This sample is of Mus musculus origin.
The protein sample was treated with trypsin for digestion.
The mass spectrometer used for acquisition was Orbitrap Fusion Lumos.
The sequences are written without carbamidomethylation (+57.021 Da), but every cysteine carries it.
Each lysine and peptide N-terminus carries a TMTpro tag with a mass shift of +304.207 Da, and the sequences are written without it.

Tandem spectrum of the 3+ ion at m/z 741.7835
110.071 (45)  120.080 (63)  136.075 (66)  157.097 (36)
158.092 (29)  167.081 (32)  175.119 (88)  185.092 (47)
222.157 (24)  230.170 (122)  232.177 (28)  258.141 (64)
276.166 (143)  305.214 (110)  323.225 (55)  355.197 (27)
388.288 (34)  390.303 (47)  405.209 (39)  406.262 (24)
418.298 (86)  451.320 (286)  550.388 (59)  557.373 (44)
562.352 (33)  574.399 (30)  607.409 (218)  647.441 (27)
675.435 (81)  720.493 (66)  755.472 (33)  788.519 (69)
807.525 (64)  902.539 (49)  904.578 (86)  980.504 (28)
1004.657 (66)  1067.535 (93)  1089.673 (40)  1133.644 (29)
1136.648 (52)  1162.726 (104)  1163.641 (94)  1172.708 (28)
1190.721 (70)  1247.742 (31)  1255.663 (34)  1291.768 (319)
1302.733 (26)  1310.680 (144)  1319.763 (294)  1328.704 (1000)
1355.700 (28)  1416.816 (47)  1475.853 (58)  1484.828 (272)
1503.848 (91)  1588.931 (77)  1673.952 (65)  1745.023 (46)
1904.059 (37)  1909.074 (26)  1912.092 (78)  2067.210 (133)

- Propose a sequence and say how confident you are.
  IRPTFIGTEPSLGVK
Chance of being right: 0.99
Competing matches: -

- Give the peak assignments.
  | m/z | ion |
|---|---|
| 120.080 | immonium F |
| 305.214 | intact tag |
| 355.197 | int. PSLG |
| 390.303 | a1 |
| 418.298 | b1 |
| 451.320 | y1 |
| 550.388 | y2 |
| 557.373 | b2-NH3 |
| 574.399 | b2 |
| 607.409 | y3 |
| 720.493 | y4 |
| 755.472 | b4-NH3 |
| 807.525 | y5 |
| 902.539 | b5-NH3 |
| 904.578 | y6 |
| 1089.673 | b7 |
| 1162.726 | a8 |
| 1172.708 | b8-H2O |
| 1190.721 | b8 |
| 1291.768 | a9 |
| 1302.733 | b9-NH3 |
| 1319.763 | b9 |
| 1416.816 | b10 |
| 1475.853 | a11 |
| 1503.848 | b11 |
| 1673.952 | b13 |

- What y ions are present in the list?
  y1, y2, y3, y4, y5 and y6.

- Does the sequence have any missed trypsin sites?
  No, none.

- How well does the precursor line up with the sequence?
  That is an error of +0.1 ppm, since the calculated m/z is 741.7834.